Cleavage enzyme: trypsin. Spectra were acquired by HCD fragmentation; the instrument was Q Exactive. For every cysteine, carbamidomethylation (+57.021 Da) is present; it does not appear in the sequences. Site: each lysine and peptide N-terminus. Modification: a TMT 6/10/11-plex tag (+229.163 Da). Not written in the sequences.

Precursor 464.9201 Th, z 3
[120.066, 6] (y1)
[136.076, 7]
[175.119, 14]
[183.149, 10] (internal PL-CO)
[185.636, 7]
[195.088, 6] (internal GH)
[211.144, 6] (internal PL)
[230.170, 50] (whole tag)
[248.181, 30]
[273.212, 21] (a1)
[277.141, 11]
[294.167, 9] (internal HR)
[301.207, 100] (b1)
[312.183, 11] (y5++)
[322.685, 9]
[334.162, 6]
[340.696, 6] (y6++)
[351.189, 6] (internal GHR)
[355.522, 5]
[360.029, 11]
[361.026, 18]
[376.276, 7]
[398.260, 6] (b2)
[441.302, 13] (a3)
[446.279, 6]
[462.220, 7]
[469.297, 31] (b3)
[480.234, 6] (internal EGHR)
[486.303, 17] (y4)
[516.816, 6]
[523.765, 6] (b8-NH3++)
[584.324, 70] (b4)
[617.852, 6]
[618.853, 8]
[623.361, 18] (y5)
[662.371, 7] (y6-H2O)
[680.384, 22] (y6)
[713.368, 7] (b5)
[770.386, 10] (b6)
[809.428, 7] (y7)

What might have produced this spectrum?
APADEGHRPLT, probability 99%